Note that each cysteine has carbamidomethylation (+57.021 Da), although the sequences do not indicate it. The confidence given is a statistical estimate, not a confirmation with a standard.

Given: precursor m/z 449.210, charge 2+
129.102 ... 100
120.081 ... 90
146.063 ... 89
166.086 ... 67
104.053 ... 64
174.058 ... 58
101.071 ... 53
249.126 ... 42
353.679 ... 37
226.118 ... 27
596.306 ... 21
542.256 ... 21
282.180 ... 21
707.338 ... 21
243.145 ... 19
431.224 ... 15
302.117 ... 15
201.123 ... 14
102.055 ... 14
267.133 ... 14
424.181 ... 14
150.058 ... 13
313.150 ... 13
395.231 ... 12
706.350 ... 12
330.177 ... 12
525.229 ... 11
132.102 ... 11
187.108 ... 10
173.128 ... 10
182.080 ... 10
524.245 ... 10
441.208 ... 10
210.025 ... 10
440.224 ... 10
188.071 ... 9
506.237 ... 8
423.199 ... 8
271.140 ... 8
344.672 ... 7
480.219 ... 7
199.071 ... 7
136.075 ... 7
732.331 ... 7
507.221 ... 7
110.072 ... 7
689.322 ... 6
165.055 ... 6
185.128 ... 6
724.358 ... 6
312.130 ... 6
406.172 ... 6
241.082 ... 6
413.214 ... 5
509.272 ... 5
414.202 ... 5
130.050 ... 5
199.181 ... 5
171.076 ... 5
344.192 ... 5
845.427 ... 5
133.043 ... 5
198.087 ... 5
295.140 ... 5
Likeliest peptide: (+42.01)-MQSNKTF
Posterior probability: 99%
Alternatives: none
Bonds covered: 6 of 6 | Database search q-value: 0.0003 | Organism: Homo sapiens | Precursor neutral mass: 896.405 Da | Order not shown by the fragments: none
Peak assignments: 120.081 [Imm-F] | 146.063 [a1] | 166.086 [y1] | 104.053 [Imm-M] | 174.058 [b1] | 101.071 [Imm-Q] | 249.126 [y2-H2O] | 353.679 [y6-H2O++] | 596.306 [y5] | 707.338 [y6-NH3] | 243.145 [internal NK] | 431.224 [internal SNKT] | 302.117 [b2] | 267.133 [y2] | 395.231 [y3] | 706.350 [y6-H2O] | 330.177 [internal SNK] | 732.331 [b6] | 724.358 [y6] | 509.272 [y4] | 344.192 [internal NKT]

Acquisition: The biological source of the sample is Homo sapiens. The enzyme used for digestion was chymotrypsin. Instrument: Q Exactive Plus (fragmentation by HCD).